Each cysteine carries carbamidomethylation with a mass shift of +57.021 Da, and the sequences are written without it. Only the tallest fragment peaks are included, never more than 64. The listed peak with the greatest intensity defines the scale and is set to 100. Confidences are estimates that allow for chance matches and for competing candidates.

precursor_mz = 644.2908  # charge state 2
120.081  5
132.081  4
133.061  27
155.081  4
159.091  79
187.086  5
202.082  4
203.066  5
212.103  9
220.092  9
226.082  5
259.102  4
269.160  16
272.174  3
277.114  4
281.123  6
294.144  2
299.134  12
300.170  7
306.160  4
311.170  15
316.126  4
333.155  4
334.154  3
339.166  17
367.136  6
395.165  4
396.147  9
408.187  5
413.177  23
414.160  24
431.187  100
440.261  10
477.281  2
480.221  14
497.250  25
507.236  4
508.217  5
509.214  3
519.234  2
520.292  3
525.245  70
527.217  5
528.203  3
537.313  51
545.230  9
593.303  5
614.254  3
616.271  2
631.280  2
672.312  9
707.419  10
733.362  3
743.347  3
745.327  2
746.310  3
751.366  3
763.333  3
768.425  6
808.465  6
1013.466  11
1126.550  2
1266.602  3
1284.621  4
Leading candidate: (-17.03)-QNLWFANPGGSN, probability 99%
Chemical formula: C58H78N16O18 | Calculated mass: 1286.5680 Da
Annotation:
120.081  5 immonium F
132.081  4 ?
133.061  27 y1
155.081  4 PG internal
159.091  79 immonium W
187.086  5 ?
202.082  4 y2-H2O
203.066  5 y2-NH3
212.103  9 NP internal
220.092  9 y2
226.082  5 b2
259.102  4 y3-H2O
269.160  16 ?
272.174  3 LW-CO internal
277.114  4 y3
281.123  6 ?
294.144  2 ?
299.134  12 PGGS internal
300.170  7 LW internal
306.160  4 WF-CO internal
311.170  15 a3
316.126  4 y4-H2O
333.155  4 FAN internal
334.154  3 WF internal
339.166  17 b3
367.136  6 ?
395.165  4 ?
396.147  9 ?
408.187  5 ?
413.177  23 y5-H2O
414.160  24 y5-NH3
431.187  100 y5
440.261  10 ?
477.281  2 ?
480.221  14 ?
497.250  25 a4
507.236  4 b4-H2O
508.217  5 b4-NH3
509.214  3 ?
519.234  2 WFAN internal
520.292  3 ?
525.245  70 b4
527.217  5 y6-H2O
528.203  3 y6-NH3
537.313  51 ?
545.230  9 y6
593.303  5 ?
614.254  3 ?
616.271  2 y7
631.280  2 ?
672.312  9 b5
707.419  10 ?
733.362  3 ?
743.347  3 b6
745.327  2 y8-H2O
746.310  3 y8-NH3
751.366  3 ?
763.333  3 y8
768.425  6 ?
808.465  6 ?
1013.466  11 ?
1126.550  2 ?
1266.602  3 ?
1284.621  4 ?

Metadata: organism=Homo sapiens. Fragmentation = HCD.